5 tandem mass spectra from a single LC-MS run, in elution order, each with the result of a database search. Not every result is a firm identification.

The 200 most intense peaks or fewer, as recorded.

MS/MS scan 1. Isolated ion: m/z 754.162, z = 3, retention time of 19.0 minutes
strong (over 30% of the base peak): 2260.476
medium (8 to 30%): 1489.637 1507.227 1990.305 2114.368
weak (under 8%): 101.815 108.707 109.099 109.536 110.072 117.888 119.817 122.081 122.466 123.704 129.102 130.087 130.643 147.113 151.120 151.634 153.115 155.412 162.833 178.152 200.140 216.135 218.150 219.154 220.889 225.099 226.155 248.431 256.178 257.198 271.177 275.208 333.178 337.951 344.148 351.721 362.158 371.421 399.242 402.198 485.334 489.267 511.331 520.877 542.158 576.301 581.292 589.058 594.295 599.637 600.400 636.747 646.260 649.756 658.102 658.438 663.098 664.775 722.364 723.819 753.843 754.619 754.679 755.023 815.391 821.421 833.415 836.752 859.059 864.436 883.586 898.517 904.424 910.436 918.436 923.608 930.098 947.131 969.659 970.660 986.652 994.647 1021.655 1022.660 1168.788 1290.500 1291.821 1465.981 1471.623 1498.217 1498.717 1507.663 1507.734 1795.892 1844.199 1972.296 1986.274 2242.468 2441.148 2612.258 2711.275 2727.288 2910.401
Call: AAKPKTAKPKAAKPKKAAAKKK
Assignment confidence: 50%
Other possibilities: KAAKPKTAKPKAAKPKKAAAKK, probability 10%; none of these, probability 40%
Peak labels for the first candidate:
  129.102 y1-H2O
  130.087 y1-NH3
  147.113 y1
  257.198 y2-H2O
  271.177 b3
  275.208 y2
  485.334 y9++
  511.331 b10++
  947.131 y18++
  969.659 y9
  970.660 y9 isotope
  986.652 y19-H2O++
  1021.655 b10
  1022.660 b10 isotope
  1168.788 y11
  1291.821 b13
  1972.296 y19-H2O
  1986.274 b20
  1990.305 y19
  2114.368 b21
  2260.476 p

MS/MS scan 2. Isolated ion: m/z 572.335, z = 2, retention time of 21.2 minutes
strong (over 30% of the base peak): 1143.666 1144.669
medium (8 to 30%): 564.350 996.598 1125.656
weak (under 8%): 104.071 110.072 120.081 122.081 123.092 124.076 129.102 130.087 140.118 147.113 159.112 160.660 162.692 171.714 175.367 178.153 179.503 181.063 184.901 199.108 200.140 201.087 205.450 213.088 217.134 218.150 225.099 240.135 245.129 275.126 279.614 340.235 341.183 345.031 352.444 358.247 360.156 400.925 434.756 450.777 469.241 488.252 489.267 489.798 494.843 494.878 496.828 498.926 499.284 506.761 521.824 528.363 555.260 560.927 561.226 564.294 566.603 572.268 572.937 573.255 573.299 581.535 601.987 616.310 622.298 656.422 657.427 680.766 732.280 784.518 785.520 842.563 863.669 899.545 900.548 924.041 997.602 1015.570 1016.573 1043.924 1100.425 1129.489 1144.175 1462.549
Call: FPDKQPRKK
Assignment confidence: 99%
Other possibilities: none in contention
Bonds covered: 6 of 8
Source protein: Protein S100-A4 (S100A4, P26447)
Organism: Homo sapiens
Peak labels:
  120.081 imm F
  129.102 y1-H2O
  130.087 y1-NH3
  147.113 y1
  217.134 a2
  245.129 b2
  341.183 internal-PDK
  360.156 b3
  469.241 internal-PDKQ
  488.252 b4
  489.798 y8-H2O++
  499.284 b8++
  528.363 y4
  616.310 b5
  656.422 y5
  657.427 y5 isotope
  784.518 y6
  785.520 y6 isotope
  899.545 y7
  900.548 y7 isotope
  996.598 y8
  997.602 y8 isotope
  1143.666 p
  1144.669 p isotope

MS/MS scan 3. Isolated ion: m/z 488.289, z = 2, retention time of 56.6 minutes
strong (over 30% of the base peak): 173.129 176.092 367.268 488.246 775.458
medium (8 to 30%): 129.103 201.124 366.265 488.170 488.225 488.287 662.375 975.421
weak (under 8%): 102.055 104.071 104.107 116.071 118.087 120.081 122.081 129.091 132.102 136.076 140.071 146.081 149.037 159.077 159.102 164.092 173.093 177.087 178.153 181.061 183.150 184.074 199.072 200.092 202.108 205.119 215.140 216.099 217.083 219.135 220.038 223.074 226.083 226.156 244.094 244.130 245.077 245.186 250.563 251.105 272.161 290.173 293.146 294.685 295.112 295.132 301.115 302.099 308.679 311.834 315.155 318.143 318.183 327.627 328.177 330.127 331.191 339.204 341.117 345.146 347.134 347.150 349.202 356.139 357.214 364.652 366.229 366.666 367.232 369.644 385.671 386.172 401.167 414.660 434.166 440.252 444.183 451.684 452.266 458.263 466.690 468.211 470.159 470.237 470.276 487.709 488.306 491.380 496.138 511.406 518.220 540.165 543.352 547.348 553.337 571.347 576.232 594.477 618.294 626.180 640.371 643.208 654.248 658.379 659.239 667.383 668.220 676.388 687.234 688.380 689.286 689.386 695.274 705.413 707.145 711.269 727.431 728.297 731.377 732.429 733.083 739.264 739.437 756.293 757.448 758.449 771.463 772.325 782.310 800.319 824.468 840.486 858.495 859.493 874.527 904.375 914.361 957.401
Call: TVLDKTLSV
Assignment confidence: 95%
Other possibilities: none in contention
Bonds covered: 7 of 8
Source protein: Condensin-2 complex subunit G2 (NCAPG2, Q86XI2)
Organism: Homo sapiens
Peak labels:
  118.087 y1
  173.129 a2
  201.124 b2
  205.119 y2
  357.214 internal-LDK
  458.263 internal-LDKT
  547.348 y5
  640.371 b6-H2O
  658.379 b6
  662.375 y6
  757.448 y7-H2O
  758.449 y7-H2O isotope
  771.463 b7
  775.458 y7
  840.486 b8-H2O
  858.495 b8
  859.493 b8 isotope
  874.527 y8

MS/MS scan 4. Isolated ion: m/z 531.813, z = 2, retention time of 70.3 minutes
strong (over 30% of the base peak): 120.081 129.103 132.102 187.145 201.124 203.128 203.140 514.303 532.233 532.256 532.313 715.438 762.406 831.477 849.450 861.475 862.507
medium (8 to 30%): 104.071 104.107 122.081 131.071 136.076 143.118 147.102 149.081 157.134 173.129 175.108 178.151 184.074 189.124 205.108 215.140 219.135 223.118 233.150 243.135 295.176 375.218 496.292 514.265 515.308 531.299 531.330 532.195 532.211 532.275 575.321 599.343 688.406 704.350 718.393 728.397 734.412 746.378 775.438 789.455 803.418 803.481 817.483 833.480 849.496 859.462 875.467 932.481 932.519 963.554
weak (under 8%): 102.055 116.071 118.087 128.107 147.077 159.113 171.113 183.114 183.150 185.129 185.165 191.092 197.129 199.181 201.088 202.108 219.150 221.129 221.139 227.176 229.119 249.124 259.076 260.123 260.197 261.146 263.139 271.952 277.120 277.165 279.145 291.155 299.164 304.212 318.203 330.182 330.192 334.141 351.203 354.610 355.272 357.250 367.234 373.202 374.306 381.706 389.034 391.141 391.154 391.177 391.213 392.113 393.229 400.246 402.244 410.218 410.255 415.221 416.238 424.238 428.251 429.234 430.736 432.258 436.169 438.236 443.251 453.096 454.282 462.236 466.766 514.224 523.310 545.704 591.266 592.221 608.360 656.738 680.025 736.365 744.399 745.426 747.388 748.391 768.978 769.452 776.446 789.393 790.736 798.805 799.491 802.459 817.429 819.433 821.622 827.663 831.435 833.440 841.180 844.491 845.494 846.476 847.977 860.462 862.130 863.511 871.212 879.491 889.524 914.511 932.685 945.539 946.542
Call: ISFNILDKL
Assignment confidence: 90%
Other possibilities: none in contention
Bonds covered: 7 of 8
Source protein: Protein unc-79 homolog (UNC79, Q9P2D8)
Organism: Homo sapiens
Peak labels:
  120.081 imm F
  132.102 y1
  173.129 a2
  183.114 b2-H2O
  201.124 b2
  260.197 y2
  330.182 b3-H2O
  462.236 b4
  575.321 b5
  688.406 b6
  715.438 y6
  844.491 y7-H2O
  845.494 y7-H2O isotope
  862.507 y7
  863.511 y7 isotope
  932.519 y8-NH3

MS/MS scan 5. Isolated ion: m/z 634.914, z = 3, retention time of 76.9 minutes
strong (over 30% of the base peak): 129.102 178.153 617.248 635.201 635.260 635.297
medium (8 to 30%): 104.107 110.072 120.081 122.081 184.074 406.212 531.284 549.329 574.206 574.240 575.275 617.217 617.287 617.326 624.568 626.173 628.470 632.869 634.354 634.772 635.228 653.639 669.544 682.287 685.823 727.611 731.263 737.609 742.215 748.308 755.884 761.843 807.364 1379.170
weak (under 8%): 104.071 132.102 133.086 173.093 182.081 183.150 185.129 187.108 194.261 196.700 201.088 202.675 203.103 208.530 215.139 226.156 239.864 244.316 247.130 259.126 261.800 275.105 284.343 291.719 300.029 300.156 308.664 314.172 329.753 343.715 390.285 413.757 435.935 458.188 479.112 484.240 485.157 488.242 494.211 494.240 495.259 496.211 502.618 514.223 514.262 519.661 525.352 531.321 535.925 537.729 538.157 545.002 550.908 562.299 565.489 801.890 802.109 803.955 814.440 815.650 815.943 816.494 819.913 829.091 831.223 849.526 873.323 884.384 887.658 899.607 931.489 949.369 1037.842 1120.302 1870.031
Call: unknown

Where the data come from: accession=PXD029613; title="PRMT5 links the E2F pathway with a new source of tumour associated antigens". The sample derives from Homo sapiens. Experimental condition: strain: HCT116; material: colon cancer cells. No protease digestion was performed before the peptides were measured. Run on Orbitrap Fusion Lumos.